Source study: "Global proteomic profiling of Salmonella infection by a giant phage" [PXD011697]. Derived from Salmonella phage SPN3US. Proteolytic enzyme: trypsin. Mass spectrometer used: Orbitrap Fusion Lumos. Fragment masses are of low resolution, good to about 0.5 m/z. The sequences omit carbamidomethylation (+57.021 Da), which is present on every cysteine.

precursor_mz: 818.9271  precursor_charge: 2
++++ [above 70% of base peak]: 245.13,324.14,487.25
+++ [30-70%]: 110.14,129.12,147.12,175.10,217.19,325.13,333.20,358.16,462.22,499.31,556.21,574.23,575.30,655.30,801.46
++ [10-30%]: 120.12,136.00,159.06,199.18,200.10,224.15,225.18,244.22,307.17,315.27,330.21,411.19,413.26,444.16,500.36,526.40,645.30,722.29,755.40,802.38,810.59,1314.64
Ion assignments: 110.14 [immonium H] | 175.10 [y1] | 307.17 [b2-NH3] | 324.14 [b2] | 411.19 [b3] | 499.31 [y4] | 500.36 [y4 13C]
Rank 1: WHSGETLVVEPNIR - 90%
Modified residues: none; Monoisotopic mass: 1635.8369 Da; Explained intensity: 20%; Neutral mass: 1635.840 Da; Residues whose order the peaks leave open: W1-H2, G4-E10, P11-I13